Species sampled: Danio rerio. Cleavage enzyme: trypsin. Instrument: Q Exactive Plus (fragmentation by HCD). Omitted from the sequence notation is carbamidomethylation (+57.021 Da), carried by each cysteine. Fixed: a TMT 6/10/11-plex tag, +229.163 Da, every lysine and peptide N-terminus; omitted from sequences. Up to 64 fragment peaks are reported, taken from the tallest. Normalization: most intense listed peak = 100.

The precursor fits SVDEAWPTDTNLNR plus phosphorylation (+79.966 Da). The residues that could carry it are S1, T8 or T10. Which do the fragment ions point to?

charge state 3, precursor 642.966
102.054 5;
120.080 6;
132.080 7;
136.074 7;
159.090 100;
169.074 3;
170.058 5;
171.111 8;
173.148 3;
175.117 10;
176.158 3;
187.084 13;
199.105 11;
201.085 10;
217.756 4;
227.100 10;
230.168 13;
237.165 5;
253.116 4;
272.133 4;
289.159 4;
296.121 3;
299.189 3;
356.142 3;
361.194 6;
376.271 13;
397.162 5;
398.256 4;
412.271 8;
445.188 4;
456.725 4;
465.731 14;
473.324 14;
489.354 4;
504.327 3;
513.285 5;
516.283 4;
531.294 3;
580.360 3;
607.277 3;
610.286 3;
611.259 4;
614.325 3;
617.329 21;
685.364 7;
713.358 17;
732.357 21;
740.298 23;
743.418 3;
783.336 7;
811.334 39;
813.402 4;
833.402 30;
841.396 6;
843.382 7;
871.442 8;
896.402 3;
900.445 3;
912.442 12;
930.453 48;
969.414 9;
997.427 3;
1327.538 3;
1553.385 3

Agreement with b5 at 811.334, y7 at 833.402 and y8 at 930.453 is found for S1 but not for T8. b5 at 811.334, y7 at 833.402 and y8 at 930.453: consistent with S1, not with T10. The modified residue is S1: S[Phospho]VDEAWPTDTNLNR.

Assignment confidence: 0.99
Fragment assignments: 175.117 (y1), 289.159 (y2), 516.283 (y4), 617.329 (y5), 732.357 (y6), 833.402 (y7), 930.453 (y8), 465.731 (y8^2), 397.162 (b1), 611.259 (b3), 740.298 (b4), 811.334 (b5), 272.133 (y2-NH3), 912.442 (y8-H2O), 456.725 (y8-H2O^2), 398.256 (b2-H3PO4), 513.285 (b3-H3PO4), 713.358 (b5-H3PO4), 783.336 (a5), 171.111 (internal PT-CO), 199.105 (internal PT), 201.085 (internal EA), 102.054 (E immonium), 159.090 (W immonium), 230.168 (intact tag)